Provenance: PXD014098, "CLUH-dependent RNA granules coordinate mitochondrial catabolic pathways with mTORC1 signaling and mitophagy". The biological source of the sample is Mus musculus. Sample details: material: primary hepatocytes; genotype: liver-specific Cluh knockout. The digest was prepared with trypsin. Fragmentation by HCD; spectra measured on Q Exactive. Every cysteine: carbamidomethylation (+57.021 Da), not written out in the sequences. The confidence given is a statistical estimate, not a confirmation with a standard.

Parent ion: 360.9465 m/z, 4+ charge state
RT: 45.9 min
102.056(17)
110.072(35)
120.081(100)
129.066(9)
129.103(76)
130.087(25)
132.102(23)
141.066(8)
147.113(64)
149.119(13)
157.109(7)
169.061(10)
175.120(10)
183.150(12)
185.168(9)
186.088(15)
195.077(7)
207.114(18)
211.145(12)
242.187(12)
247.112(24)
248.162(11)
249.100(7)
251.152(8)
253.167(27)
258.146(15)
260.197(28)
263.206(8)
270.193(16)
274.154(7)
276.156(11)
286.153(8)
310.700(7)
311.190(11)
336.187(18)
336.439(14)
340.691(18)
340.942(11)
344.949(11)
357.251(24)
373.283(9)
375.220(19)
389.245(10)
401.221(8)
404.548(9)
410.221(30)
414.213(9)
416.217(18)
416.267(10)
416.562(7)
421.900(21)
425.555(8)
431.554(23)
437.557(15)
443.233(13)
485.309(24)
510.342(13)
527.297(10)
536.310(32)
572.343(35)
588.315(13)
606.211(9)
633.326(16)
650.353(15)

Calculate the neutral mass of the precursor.
Neutral mass = 4 × (m/z − 1.00728) = 1439.757 Da.

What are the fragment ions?
m/z 132.102: y1 +L
m/z 260.197: y2 +K
m/z 373.283: y3 +L
m/z 510.342: y4 +H
m/z 443.233: y10^3
m/z 270.193: b2 +LR
m/z 527.297: b4 +EQ
m/z 242.187: y2-18
m/z 311.190: y5-17^2
m/z 375.220: y6-18^2
m/z 253.167: b2-17
m/z 344.949: precursor-64^4
m/z 102.056: imm(E)
m/z 110.072: imm(H)

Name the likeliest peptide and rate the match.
{"LREQM[Oxidation]EQHLKL": "firm"}

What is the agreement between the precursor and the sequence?
Theoretical m/z 360.9461; mass error +1.0 ppm.

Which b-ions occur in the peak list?
b2 and b4.

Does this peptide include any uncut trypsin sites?
Yes: after R2 and K10 (2 in all).

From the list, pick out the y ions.
y1, y2, y3, y4 and y10.